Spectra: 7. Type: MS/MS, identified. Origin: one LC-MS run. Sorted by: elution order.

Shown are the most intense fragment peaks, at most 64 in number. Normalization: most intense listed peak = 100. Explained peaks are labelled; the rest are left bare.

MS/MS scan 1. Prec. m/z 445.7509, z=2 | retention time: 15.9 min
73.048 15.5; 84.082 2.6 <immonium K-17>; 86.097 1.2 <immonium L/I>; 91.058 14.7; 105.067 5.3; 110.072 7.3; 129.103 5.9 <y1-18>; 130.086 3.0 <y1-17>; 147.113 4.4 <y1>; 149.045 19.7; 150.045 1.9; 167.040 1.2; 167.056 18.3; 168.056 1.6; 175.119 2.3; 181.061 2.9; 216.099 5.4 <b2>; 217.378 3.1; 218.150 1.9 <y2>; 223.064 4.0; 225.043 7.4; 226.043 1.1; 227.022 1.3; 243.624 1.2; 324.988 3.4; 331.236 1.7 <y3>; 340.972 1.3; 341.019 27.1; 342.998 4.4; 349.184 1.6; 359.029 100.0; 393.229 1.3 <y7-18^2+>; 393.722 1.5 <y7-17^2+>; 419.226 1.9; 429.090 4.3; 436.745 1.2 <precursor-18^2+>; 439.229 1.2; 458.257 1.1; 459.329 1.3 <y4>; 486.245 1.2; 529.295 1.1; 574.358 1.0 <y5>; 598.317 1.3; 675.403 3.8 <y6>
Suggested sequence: SQTDKLAK (90%)
Modifications: none
Formula: C37H67N11O14
Calculated mass: 889.4869 Da
Error: +0.4 ppm
Measured neutral mass: 889.487 Da
Residues whose order the peaks leave open: S1-Q2

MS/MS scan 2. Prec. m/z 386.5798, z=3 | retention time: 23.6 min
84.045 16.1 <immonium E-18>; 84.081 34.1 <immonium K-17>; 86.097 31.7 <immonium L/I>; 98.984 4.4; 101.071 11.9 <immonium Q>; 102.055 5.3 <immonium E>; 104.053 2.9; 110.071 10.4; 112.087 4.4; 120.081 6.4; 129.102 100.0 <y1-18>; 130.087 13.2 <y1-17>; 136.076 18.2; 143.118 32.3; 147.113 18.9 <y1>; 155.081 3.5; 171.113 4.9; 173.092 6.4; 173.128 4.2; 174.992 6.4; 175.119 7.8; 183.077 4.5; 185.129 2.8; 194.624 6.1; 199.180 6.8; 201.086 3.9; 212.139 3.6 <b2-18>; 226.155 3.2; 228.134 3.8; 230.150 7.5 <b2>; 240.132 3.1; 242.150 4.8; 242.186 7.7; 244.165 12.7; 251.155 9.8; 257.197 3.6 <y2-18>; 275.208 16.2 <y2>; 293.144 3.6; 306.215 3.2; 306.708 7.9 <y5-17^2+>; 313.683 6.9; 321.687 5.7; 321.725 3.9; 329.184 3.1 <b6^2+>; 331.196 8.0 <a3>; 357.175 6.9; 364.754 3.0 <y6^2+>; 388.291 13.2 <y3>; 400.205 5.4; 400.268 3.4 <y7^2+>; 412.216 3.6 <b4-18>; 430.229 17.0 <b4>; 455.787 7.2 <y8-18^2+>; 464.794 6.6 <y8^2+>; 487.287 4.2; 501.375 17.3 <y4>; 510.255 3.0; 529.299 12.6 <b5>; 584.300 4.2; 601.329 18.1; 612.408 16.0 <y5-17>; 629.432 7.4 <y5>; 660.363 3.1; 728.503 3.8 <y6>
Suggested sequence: TKEAVQLLKK (99%)
Modifications: none
Formula: C52H96N14O15
Calculated mass: 1156.7180 Da
Error: -0.3 ppm
Measured neutral mass: 1156.718 Da
Residues whose order the peaks leave open: T1-K2

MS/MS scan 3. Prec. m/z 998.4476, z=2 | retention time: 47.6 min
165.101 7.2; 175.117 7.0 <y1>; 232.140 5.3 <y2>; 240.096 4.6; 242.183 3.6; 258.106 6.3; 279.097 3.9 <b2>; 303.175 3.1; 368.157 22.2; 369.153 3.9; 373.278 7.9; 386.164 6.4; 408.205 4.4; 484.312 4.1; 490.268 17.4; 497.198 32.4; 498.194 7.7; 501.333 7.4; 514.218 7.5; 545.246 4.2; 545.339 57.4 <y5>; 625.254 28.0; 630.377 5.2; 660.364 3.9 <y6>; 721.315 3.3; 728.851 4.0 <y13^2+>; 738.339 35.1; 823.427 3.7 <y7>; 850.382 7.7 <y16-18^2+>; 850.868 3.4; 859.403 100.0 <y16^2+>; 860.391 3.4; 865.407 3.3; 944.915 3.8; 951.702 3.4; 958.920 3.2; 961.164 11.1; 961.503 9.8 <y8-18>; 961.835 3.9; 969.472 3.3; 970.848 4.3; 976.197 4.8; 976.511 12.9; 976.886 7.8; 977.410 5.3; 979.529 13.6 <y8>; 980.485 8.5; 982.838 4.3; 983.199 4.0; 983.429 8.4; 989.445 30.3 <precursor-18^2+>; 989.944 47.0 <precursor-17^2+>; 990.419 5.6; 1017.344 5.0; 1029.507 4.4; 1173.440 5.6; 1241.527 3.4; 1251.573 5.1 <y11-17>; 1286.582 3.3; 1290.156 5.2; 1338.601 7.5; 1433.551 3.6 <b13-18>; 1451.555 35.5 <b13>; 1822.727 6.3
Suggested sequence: YDSSSTSSSDRYDSLLGR (90%)
Modifications: none
Formula: C81H126N24O35
Calculated mass: 1994.8817 Da
Error: -0.5 ppm
Measured neutral mass: 1994.881 Da
Residues whose order the peaks leave open: Y1-D2, T6-D10, S14-L16

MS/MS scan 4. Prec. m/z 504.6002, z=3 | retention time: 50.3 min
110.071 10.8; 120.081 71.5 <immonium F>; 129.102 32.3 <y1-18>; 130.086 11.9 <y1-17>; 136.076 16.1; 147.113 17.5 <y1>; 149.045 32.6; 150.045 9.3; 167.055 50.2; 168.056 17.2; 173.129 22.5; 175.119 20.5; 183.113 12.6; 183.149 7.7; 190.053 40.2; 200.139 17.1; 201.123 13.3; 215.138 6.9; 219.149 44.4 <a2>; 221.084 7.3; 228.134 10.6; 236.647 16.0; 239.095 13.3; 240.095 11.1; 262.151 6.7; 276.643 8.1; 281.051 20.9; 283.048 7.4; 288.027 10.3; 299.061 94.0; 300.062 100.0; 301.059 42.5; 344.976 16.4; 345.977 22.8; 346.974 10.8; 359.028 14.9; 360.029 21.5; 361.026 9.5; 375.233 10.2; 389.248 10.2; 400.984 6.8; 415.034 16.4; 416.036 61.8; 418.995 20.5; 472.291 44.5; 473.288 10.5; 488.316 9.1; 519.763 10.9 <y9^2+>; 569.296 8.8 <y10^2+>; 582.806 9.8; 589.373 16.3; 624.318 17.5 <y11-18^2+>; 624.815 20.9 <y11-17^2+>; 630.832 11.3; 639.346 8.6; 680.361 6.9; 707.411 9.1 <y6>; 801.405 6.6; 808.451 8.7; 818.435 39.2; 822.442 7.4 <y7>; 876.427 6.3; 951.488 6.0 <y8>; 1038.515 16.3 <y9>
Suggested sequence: FVQVSEDSGRLFK (99%)
Modifications: none
Formula: C68H106N18O21
Calculated mass: 1510.7780 Da
Error: +0.5 ppm
Measured neutral mass: 1510.779 Da
Residues whose order the peaks leave open: F1-Q3, S8-F12

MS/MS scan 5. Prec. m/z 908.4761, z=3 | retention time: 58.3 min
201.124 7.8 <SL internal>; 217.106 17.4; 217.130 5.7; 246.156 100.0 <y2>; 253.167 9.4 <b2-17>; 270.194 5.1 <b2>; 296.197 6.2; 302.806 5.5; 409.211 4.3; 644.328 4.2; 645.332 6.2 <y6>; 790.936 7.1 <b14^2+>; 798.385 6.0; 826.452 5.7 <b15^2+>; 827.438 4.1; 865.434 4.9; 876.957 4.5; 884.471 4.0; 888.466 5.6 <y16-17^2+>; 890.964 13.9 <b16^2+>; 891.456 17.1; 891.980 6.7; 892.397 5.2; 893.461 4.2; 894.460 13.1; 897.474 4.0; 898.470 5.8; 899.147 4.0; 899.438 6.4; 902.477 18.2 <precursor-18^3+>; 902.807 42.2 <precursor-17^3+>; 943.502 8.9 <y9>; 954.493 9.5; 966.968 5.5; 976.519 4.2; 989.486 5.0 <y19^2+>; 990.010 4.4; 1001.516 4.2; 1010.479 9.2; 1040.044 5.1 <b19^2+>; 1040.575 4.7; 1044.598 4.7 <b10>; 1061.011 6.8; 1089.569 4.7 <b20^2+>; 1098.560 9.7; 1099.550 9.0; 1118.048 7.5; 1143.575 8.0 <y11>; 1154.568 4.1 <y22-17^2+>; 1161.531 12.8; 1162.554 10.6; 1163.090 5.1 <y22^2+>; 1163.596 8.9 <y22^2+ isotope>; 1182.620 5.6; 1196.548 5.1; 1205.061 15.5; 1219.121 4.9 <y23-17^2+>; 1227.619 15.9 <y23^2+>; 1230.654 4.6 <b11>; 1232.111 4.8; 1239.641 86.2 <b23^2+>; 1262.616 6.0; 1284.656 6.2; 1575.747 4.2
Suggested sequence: IREFSLAGGIWHGRAEGLQVGQDAR (90%)
Modifications: none
Formula: C119H187N39O35
Calculated mass: 2722.4052 Da
Error: +0.5 ppm
Measured neutral mass: 2722.406 Da
Residues whose order the peaks leave open: I1-R2, F4-L6, A7-I10, H12-R14, G17-Q19, G21-D23, A24-R25

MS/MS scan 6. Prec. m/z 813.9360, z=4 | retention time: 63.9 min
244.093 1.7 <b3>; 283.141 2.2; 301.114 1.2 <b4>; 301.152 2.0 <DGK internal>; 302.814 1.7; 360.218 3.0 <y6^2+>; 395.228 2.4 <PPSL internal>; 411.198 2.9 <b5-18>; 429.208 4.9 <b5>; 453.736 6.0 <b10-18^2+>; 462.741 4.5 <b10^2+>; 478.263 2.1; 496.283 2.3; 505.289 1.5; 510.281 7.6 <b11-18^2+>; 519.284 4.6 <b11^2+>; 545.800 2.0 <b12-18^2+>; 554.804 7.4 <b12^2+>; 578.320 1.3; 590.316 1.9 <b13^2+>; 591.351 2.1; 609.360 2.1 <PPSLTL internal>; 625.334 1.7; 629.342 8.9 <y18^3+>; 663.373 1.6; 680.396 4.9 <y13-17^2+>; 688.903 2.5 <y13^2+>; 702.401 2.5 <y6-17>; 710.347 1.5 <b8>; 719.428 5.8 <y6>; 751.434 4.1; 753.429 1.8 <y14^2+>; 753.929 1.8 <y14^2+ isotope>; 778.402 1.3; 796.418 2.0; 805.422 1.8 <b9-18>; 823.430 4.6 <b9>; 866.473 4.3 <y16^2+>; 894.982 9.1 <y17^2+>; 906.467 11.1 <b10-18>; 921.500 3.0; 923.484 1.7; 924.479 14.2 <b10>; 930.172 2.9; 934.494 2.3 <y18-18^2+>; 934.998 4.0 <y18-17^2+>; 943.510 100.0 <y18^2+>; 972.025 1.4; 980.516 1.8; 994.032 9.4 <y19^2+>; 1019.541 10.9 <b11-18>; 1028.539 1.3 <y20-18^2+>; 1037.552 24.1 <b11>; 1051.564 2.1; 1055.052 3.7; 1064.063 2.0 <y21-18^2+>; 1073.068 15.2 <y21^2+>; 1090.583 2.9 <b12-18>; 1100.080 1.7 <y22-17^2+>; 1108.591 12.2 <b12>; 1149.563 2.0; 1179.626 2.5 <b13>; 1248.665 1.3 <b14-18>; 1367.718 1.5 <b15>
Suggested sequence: GADGKPPSLTLAASTPGPEETLTAATVPPPPRR (99%)
Modifications: none
Formula: C142H234N40O47
Calculated mass: 3251.7150 Da
Error: -0.0 ppm
Measured neutral mass: 3251.715 Da
Residues whose order the peaks leave open: G1-D3, P6-S8, P18-E19, T21-V27, P28-R33

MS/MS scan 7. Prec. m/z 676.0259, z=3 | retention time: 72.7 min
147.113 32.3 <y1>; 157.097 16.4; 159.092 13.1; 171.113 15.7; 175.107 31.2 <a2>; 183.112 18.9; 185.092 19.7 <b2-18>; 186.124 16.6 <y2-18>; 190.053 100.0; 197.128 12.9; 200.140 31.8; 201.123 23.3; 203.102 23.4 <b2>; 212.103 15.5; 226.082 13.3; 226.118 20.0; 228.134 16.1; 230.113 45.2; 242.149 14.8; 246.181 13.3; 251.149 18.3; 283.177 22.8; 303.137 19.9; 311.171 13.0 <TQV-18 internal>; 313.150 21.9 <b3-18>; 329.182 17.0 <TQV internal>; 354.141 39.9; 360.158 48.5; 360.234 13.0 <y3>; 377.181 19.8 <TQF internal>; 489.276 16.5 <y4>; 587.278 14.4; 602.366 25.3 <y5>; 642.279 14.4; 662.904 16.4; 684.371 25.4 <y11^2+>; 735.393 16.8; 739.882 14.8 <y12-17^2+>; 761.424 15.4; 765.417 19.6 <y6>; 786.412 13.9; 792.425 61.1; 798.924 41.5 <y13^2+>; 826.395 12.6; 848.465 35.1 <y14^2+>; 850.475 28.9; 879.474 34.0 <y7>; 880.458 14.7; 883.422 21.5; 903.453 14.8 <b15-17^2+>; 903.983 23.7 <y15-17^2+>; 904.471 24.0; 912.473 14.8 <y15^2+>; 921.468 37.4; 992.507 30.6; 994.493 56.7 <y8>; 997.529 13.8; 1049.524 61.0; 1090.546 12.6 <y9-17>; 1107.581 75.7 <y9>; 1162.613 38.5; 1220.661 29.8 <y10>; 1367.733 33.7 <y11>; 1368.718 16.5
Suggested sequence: TTQVTQFILDNYIERGK (99%)
Modifications: none
Formula: C90H144N24O29
Calculated mass: 2025.0531 Da
Error: +1.4 ppm
Measured neutral mass: 2025.056 Da
Residues whose order the peaks leave open: T5-Q6, R15-G16

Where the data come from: This sample is of Mus musculus origin. Recorded for this sample: strain: NRAS-mutated mouse melanoma cells; material: cultured melanoma cells; medium: HAM F-12 with 10% fetal bovine serum; extract: anti-ARAF immunoprecipitation, on-bead tryptic digest. Proteins were subjected to digestion with trypsin. Measured on Q Exactive HF-X (HCD).